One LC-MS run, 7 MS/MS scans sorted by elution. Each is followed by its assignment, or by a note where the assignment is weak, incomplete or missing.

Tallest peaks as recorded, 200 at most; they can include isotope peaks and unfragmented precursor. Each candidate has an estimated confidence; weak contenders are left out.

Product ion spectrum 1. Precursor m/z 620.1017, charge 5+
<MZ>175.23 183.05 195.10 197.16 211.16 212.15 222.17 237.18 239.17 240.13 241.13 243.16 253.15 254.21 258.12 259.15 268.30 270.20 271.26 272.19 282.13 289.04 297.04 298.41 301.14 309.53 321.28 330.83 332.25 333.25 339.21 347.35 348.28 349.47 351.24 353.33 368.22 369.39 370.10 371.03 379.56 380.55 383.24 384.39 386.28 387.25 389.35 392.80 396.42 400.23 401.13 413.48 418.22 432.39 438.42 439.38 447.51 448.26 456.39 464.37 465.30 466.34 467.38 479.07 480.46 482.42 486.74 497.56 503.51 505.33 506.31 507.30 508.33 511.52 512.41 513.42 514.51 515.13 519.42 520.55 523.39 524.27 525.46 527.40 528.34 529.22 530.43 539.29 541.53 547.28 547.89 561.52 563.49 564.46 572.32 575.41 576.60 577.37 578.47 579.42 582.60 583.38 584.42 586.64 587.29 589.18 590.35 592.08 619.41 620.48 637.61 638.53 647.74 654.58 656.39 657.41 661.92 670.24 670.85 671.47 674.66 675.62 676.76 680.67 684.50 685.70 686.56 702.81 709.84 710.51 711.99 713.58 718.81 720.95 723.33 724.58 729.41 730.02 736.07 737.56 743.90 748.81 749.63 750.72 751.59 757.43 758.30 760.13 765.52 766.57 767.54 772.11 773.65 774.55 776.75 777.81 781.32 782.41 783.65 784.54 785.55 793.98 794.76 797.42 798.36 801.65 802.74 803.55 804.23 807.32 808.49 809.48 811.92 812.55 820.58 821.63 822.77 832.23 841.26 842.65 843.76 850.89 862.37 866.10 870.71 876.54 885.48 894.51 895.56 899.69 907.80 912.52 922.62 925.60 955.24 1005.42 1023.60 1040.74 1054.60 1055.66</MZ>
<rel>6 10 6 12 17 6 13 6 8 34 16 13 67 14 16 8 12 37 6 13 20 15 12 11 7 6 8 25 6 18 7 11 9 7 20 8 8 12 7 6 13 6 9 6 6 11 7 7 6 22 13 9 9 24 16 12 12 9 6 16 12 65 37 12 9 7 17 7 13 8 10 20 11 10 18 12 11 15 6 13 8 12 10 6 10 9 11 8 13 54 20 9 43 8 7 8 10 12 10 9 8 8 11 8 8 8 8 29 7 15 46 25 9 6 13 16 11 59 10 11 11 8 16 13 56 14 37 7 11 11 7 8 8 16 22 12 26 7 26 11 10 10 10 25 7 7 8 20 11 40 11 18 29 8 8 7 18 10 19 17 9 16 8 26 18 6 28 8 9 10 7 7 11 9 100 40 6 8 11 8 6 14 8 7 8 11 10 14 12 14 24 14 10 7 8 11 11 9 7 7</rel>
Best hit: QKVGQLEEQC[+57.0215]QEPC[+71.0371]QDTVKIHDVTGR
Confidence: tentative, 60%
Assignments:
ion	m/z
y_1	175.23
y_3	333.25
y_4	432.39
b_5-H2O	523.39
y_5	547.28
y_10^2+	563.49
b_6	654.58
y_6	684.50
y_6 M+1	685.70
y_17^3+	686.56
y_7	797.42
y_14^2+	820.58
b_8	912.52
y_8	925.60
b_9	1040.74

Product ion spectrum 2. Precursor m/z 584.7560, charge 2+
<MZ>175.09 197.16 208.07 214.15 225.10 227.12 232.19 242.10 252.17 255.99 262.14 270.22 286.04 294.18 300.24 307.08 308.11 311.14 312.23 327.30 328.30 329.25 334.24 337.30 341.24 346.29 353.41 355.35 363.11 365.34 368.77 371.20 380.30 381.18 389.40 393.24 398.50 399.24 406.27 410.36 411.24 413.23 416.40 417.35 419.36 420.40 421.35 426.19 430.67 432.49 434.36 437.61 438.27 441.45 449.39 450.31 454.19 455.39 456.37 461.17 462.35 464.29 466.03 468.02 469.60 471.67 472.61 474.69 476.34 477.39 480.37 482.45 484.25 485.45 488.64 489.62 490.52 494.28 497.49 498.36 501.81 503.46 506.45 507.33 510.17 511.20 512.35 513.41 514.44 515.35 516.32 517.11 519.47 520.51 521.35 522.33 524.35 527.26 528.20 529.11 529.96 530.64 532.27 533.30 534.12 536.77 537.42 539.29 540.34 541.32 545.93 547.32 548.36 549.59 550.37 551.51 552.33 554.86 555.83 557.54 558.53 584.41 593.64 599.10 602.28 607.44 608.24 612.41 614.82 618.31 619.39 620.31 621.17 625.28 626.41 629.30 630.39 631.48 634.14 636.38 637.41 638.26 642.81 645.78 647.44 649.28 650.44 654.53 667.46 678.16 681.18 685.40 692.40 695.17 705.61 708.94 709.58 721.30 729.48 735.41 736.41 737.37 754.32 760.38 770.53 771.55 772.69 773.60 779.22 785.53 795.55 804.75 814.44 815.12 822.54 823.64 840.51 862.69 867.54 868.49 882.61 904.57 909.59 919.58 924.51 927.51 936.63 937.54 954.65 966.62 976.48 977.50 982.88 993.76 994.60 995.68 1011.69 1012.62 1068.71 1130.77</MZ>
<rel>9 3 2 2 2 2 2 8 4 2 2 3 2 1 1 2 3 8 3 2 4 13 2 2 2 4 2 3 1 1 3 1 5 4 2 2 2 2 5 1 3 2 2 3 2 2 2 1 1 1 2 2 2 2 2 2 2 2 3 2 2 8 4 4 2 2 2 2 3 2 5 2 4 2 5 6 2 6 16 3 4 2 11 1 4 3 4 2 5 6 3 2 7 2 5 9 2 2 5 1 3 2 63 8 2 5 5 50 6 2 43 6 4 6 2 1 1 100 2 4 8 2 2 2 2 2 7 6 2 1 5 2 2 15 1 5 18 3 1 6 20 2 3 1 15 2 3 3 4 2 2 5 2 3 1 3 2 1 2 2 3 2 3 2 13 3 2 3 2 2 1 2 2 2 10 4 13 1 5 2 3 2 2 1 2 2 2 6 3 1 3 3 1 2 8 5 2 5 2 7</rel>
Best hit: IQLEDWNGR, carrying a calcium ion in place of two protons (+37.947 Da) at an undetermined site
Confidence: fairly confident, 90%
Assignments:
ion	m/z
y_1	175.09
y_2	232.19
b_2	242.10
y_3-NH3	329.25
y_3	346.29
b_3	355.35
y_7^2+	464.29
b_4	522.33
y_4	532.27
y_4 M+1	533.30
b_5-H2O	619.39
y_5-NH3	630.39
y_5-NH3 M+1	631.48
b_5	637.41
b_5 M+1	638.26
y_5	647.44
y_7	927.51
b_7	937.54
b_8-H2O	976.48
b_8	994.60
b_8 M+1	995.68

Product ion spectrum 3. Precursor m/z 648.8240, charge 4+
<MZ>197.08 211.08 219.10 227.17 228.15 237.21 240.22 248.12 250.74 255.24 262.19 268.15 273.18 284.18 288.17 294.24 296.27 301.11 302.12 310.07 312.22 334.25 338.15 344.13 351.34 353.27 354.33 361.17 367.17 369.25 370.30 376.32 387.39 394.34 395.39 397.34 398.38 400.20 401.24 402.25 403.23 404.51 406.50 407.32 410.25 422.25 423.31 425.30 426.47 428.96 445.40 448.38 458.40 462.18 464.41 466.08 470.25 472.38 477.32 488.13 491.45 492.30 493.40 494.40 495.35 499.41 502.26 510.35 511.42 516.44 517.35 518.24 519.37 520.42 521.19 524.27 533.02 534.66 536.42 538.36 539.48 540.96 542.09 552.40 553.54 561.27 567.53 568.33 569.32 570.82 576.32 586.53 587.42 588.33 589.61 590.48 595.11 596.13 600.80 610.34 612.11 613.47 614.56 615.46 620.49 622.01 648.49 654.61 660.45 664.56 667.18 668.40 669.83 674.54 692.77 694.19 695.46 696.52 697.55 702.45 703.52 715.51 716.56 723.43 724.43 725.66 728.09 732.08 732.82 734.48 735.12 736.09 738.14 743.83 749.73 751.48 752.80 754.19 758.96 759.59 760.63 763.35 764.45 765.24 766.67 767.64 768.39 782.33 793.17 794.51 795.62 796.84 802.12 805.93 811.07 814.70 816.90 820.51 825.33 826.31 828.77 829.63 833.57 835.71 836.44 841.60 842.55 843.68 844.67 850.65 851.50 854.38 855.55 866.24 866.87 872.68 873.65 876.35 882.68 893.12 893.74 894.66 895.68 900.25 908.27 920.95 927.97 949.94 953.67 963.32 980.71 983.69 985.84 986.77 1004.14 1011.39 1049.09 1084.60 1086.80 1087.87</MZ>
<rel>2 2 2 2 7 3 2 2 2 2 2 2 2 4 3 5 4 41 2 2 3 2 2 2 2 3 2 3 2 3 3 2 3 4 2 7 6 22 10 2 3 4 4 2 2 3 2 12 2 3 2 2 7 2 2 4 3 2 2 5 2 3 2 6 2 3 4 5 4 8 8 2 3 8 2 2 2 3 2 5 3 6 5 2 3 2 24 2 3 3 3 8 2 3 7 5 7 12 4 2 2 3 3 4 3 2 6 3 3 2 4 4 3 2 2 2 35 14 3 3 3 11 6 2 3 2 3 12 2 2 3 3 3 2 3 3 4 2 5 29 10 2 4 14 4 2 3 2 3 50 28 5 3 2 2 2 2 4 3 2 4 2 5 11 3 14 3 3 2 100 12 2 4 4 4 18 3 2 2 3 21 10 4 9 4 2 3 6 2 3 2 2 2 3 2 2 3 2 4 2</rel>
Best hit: unknown

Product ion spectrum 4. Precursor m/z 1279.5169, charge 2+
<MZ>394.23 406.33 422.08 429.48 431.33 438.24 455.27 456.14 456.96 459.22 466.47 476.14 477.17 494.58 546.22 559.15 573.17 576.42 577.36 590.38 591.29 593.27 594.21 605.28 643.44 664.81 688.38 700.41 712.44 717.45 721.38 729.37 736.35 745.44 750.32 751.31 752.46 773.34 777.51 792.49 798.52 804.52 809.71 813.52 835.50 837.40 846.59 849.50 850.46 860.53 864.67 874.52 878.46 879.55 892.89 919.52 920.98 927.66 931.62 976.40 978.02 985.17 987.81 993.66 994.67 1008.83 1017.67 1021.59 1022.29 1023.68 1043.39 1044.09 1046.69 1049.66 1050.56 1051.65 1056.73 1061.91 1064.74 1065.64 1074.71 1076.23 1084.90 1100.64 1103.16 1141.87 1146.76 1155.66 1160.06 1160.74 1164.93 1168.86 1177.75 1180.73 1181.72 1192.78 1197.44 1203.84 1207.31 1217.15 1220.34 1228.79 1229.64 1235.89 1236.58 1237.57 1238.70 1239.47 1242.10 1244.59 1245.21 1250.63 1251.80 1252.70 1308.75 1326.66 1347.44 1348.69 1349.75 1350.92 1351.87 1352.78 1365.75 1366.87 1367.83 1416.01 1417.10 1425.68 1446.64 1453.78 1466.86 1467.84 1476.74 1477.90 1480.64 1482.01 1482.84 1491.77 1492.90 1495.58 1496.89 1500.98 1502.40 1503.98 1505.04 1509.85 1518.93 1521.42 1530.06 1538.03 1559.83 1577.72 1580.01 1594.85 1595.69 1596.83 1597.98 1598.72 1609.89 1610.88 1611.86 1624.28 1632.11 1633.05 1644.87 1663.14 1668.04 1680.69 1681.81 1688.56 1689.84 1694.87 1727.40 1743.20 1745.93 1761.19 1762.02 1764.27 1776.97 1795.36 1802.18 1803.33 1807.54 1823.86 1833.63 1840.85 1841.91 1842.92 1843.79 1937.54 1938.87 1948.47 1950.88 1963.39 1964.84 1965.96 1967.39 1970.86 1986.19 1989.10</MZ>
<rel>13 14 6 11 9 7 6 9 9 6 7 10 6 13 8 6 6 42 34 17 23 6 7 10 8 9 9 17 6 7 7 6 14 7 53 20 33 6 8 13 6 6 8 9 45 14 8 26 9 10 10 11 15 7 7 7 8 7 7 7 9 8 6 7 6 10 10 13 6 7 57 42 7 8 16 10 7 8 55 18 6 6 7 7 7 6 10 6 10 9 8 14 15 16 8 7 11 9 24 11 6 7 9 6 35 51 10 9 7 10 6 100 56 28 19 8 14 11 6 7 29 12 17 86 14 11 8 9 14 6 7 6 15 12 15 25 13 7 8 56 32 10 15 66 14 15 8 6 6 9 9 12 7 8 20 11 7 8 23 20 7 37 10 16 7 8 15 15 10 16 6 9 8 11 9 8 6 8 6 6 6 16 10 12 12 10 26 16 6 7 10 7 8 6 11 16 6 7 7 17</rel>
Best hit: ETGWPFC[+57.0215]ADEDWGE[+14.0157]KC[+57.0215]PSGC[+57.0215]R
Confidence: doubtful, 30%
Next best: ETGWPFC[+57.0215]ADEDWGEK[+14.0157]C[+57.0215]PSGC[+57.0215]R (doubtful, 20%); ETGWPFC[+57.0215]ADED[+14.0157]WGEKC[+57.0215]PSGC[+57.0215]R (doubtful, 15%); ETGWPFC[+57.0215]AD[+14.0157]EDWGEKC[+57.0215]PSGC[+57.0215]R (doubtful, 10%)
Positional isomers that this scan does not fully resolve.
Assignments, assuming the first:
ion	m/z
y_5	576.42
b_6-H2O	700.41
y_6	736.35
y_7-H2O	846.59
b_7-H2O	860.53
y_7	864.67
b_7	878.46
b_7 M+1	879.55
b_8-H2O	931.62
y_17^2+	1043.39
y_9 or b_9	1064.74
y_10	1250.63
y_10 M+1	1251.80
b_11	1308.75
y_11	1365.75
b_12-H2O or y_12-H2O	1476.74
y_13	1609.89
y_13 M+1	1610.88
y_14	1680.69
y_14 M+1	1681.81
b_14	1694.87
y_15-NH3	1823.86
y_15	1840.85
b_16-NH3	1965.96
y_16-NH3	1970.86

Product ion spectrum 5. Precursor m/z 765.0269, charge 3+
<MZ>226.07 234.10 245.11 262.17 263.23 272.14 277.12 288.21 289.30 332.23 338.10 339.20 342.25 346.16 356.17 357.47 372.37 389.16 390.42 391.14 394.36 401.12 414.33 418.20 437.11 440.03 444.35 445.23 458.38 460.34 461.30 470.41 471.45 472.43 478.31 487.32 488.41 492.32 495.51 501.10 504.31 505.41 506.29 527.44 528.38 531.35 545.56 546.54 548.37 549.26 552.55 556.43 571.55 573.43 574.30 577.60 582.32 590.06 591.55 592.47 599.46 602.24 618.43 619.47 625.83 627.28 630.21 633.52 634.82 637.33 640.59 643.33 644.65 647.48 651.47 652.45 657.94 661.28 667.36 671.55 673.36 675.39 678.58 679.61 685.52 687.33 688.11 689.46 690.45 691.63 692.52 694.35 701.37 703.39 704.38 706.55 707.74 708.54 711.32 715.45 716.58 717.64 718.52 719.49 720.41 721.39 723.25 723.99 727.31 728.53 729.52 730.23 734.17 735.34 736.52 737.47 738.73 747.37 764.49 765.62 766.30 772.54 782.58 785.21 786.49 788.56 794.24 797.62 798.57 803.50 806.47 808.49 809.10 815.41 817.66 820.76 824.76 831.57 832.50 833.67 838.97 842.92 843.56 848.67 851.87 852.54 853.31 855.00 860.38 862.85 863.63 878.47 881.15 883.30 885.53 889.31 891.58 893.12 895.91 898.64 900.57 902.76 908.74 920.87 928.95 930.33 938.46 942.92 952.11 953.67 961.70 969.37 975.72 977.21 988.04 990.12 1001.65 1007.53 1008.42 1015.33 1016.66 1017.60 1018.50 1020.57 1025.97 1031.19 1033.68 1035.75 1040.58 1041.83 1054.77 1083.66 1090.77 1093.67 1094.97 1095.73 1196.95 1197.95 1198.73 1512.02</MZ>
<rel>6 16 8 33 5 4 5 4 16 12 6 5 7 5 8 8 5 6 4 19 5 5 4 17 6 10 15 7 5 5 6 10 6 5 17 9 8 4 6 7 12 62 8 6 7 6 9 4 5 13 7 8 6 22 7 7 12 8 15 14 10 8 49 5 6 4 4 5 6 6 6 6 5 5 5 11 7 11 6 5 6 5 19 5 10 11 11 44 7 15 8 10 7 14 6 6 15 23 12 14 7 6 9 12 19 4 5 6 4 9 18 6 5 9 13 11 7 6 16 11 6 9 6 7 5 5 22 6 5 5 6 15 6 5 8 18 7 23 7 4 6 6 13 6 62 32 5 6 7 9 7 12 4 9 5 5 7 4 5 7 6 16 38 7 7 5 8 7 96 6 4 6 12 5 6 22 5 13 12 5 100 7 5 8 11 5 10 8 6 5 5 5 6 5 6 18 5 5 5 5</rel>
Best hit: not identified

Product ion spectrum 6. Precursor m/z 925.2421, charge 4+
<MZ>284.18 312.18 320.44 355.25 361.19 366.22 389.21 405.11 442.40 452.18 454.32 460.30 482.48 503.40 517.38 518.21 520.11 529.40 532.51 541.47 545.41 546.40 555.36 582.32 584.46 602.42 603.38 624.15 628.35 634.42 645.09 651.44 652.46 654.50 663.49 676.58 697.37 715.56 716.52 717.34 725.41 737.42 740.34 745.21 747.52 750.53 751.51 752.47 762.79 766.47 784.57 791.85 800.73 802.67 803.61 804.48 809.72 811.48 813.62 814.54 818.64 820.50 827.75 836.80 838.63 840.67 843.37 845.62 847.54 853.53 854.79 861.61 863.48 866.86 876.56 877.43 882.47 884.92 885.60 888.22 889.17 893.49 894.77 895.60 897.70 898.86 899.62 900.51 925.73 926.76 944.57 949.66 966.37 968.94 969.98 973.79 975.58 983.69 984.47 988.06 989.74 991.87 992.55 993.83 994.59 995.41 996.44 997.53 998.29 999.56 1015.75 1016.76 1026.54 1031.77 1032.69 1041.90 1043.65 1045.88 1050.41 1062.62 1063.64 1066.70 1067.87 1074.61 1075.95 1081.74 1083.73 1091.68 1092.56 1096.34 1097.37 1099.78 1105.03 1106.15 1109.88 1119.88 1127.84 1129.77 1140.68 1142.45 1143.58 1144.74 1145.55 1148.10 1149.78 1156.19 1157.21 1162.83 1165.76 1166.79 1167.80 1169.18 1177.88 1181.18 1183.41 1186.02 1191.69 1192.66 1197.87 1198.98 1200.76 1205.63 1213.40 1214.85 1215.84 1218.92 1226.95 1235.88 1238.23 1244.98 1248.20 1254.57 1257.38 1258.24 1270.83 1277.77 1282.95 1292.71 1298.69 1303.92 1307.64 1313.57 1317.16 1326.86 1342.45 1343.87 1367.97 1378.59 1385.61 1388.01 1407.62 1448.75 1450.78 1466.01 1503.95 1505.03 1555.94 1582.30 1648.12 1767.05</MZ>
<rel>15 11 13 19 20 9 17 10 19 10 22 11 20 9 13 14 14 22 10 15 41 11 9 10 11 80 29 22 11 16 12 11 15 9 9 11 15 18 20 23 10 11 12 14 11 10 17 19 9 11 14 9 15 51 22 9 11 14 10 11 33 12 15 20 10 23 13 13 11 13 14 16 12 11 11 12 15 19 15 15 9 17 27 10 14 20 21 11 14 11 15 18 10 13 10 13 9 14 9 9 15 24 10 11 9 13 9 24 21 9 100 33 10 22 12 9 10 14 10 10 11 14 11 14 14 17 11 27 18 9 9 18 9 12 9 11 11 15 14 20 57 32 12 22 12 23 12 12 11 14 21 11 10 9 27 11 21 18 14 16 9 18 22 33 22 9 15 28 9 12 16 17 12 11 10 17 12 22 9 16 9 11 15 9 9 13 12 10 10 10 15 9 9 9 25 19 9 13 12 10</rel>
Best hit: EKDVSLTAFVLIALHEAKDIC[+57.0215]EAQVN[+0.9840]SLGPSITK
Confidence: tentative, 60%
Next best: EKDVSLTAFVLIALHEAKDIC[+57.0215]EAQVNSLGPSITK isolated at M+1 (doubtful, 20%); EKDVSLTAFVLIALHEAKDIC[+57.0215]EAQ[+0.9840]VNSLGPSITK (doubtful, 10%)
Assignments, assuming the first:
ion	m/z
y_5	545.41
y_5 M+1	546.40
y_6	602.42
y_6 M+1	603.38
y_7	715.56
y_8	802.67
y_8 M+1	803.61
b_18^2+	983.69
y_20^2+	1099.78
y_21^2+	1156.19
b_21^2+	1177.88
b_23^2+	1277.77
b_13	1388.01
b_16	1767.05

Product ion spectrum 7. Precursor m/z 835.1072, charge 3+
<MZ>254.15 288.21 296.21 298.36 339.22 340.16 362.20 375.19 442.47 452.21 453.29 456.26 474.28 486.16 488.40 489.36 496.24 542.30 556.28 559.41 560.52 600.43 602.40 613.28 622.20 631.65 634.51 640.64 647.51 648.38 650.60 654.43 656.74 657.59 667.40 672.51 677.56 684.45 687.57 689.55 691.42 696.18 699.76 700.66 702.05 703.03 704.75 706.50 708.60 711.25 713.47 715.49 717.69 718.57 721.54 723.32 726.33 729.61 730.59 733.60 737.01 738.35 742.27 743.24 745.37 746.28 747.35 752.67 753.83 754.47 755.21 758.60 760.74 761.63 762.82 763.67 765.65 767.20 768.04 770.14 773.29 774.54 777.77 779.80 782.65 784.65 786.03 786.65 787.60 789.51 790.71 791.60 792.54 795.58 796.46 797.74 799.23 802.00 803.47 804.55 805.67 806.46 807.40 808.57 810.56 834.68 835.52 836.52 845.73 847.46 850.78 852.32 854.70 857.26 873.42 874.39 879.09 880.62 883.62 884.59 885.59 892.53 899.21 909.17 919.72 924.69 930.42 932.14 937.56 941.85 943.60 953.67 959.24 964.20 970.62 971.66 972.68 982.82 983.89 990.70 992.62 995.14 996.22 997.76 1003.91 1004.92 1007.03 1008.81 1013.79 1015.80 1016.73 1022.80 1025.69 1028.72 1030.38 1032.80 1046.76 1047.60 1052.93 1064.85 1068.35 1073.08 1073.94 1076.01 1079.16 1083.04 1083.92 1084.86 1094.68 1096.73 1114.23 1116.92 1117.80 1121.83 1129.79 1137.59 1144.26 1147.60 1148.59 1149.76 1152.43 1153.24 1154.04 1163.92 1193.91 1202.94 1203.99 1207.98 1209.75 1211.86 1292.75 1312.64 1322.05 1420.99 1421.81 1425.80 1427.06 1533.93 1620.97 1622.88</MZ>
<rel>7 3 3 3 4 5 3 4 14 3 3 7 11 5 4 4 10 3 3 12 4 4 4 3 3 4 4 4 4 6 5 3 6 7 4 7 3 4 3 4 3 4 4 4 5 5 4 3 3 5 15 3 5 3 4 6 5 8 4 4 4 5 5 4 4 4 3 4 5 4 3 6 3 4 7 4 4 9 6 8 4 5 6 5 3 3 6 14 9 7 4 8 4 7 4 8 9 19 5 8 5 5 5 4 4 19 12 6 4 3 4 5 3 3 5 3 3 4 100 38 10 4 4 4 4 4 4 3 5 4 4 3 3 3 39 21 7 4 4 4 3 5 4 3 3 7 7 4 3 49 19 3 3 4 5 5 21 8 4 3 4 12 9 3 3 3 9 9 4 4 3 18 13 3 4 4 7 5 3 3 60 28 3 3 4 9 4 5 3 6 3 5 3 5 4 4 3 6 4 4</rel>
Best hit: none found

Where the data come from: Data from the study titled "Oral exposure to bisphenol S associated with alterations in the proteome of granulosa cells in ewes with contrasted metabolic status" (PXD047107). Species: Ovis aries. Sample conditions: strain: Ile-de-France; material: granulosa cells from preovulatory follicles; fraction: gel band 2. The proteins were cleaved with trypsin. Mass spectrometer: LTQ Orbitrap Velos. MS2 resolution: low (0.5 m/z tolerance).